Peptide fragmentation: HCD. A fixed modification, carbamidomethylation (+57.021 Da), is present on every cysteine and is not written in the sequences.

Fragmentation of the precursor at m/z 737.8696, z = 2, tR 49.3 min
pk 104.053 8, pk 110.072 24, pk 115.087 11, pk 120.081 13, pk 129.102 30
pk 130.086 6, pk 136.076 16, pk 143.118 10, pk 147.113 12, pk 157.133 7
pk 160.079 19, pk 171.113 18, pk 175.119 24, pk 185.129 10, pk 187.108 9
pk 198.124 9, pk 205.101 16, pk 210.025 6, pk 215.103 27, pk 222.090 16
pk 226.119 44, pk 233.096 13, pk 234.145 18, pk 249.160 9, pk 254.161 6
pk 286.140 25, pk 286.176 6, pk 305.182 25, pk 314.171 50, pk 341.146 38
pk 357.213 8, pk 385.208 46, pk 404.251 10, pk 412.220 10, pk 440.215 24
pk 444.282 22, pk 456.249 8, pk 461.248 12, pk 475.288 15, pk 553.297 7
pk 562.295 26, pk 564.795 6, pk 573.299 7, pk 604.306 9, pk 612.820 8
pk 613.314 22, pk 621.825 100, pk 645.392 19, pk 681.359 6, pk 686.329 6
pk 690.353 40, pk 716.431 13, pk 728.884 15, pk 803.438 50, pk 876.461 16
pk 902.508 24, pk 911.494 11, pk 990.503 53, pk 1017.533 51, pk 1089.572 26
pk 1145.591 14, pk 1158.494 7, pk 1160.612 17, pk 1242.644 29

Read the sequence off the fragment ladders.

Precursor at m/z 737.8696 and 2+, hence neutral mass 1473.725 Da.

The y-ion series, read from the C-terminus, with a start of 19.018 (water plus a proton):
y1 175.119: +156.101 = R
y(n) 461.248: +286.129 = a gap (residues unknown)
y(n) 562.295: +101.047 = T
y(n) 690.353: +128.058 = Q
y(n) 803.438: +113.085 = L/I
y(n) 902.508: +99.070 = V
y(n) 1017.533: +115.025 = D
y(n) 1145.591: +128.058 = Q
y(n) 1242.644: +97.053 = P
Interval from the last y ion to the full peptide (MH+): 232.09 = perhaps M + T (order unknown)

Putting the steps together: [232.09]PQDVLQT[286.129]R. This is not a full sequence. Each L may be isoleucine.

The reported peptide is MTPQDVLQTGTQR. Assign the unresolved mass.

232.09 Da is MT, whose residues add up to 232.088.
286.129 Da is GTQ, whose residues add up to 286.128.
Peptide mass: 1473.725 Da (calculated).

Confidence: very high
Ion assignments: 104.05 is Imm-M; 175.12 is y1; 205.10 is a2; 233.10 is b2; 341.15 is PQD internal; 440.22 is PQDV internal; 456.25 is QDVL internal; 461.25 is y4; 553.30 is PQDVL internal; 562.30 is y5; 573.30 is y10²⁺; 612.82 is y11-H2O²⁺; 613.31 is y11-NH3²⁺; 621.83 is y11²⁺; 681.36 is PQDVLQ internal; 690.35 is y6; 803.44 is y7; 902.51 is y8; 1017.53 is y9; 1145.59 is y10; 1242.64 is y11